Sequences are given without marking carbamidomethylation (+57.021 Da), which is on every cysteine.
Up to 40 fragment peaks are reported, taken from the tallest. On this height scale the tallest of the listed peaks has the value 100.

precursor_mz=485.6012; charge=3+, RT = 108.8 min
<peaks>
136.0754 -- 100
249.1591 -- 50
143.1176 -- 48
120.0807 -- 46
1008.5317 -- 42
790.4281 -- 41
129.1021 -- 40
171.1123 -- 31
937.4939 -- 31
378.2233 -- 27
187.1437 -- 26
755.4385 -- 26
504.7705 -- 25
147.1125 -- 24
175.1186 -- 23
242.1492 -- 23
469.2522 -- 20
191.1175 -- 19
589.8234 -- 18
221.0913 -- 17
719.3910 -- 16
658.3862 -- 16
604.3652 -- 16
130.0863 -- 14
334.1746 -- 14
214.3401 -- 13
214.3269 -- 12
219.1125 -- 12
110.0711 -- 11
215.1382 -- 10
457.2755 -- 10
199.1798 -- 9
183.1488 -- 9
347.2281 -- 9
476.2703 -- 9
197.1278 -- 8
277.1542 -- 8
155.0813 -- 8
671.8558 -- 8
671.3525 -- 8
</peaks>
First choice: IYGIAFADKESLK
Conf.: almost certain, 99%
Modified residues: none | Elemental formula: C68H107N15O20 | Calculated mass: 1453.7817 Da | Precursor mass error: +0.1 ppm | Backbone bonds with an ion: 11 of 12 | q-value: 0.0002 | Measured neutral mass: 1453.782 Da
Peak assignments: [(136.0754, "Y immonium"), (249.1591, "a2"), (143.1176, "int(GI-CO)"), (120.0807, "F immonium"), (1008.5317, "y9"), (790.4281, "y7"), (129.1021, "y1-H2O"), (171.1123, "int(GI)"), (937.4939, "y8"), (504.7705, "y9²⁺"), (147.1125, "y1"), (242.1492, "int(GIA)"), (469.2522, "y8²⁺"), (191.1175, "int(AF-CO)"), (589.8234, "y11²⁺"), (221.0913, "int(YG)"), (719.3910, "y6"), (604.3652, "y5"), (130.0863, "y1-NH3"), (334.1746, "b3"), (219.1125, "int(AF)"), (347.2281, "y3"), (476.2703, "y4"), (277.1542, "b2"), (671.8558, "y12²⁺ M+1"), (671.3525, "y12²⁺")]

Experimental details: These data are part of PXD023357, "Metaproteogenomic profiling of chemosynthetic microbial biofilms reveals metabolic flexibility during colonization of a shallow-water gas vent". Conditions of this sample: organism: microbial mat metagenome (Epsilon- and Gammaproteobacteria); material: filamentous microbial biofilm; setting: shallow-water marine gas vent, about 3 m depth; extract: total protein, Laemmli buffer and urea, in-gel trypsin digest; method: label-free nanoLC-MS/MS, C18, Q Exactive HF, data-dependent acquisition. The enzyme used for digestion was trypsin.